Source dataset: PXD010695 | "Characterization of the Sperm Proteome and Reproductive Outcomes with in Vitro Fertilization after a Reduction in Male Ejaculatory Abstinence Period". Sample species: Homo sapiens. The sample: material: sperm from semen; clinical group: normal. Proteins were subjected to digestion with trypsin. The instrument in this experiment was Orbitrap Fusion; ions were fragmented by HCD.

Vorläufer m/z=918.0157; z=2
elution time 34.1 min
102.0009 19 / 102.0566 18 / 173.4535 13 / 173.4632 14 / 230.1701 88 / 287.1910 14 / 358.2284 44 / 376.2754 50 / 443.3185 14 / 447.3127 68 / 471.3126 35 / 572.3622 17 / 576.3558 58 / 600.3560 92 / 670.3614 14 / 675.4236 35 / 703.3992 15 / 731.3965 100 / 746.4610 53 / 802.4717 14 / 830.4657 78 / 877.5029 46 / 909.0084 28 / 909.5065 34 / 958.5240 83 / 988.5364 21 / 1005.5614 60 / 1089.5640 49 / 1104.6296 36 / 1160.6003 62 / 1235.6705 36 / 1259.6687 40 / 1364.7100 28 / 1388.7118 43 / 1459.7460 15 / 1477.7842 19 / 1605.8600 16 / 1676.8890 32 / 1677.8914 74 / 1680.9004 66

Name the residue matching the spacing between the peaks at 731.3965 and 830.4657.
Observed 99.0692, residue mass 99.0684, matched to valine (V).

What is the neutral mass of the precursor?
1834.017 Da, which is the difference m/z − 1.00728 multiplied by 2.

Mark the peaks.
102.0566 Imm-E, 230.1701 tag ion, 287.1910 b_1, 358.2284 b_2, 376.2754 y_1, 443.3185 a_3, 447.3127 y_2, 471.3126 b_3, 572.3622 a_4, 576.3558 y_3, 600.3560 b_4, 675.4236 y_4, 703.3992 a_5, 731.3965 b_5, 746.4610 y_5, 802.4717 a_6, 830.4657 b_6, 877.5029 y_6, 909.0084 precursor-H2O++, 909.5065 precursor-NH3++, 958.5240 b_7, 988.5364 y_7-NH3, 1005.5614 y_7, 1089.5640 b_8, 1104.6296 y_8, 1160.6003 b_9, 1235.6705 y_9, 1259.6687 b_10, 1364.7100 y_10, 1388.7118 b_11, 1459.7460 b_12, 1477.7842 y_11

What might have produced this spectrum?
1. (+229.16)-GALEMVQMAVEAK(+229.16): high, 99%

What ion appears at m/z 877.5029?
Ion: y_6. m/z: 877.5029. Corresponds to the last 6 residues (MAVEAK), charge 1+.

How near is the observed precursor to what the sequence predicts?
The computed m/z is 918.0122; the error is therefore +3.8 ppm.

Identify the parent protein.
Trafficking protein particle complex subunit 3 (TRAPPC3, O43617), residues 137 to 149.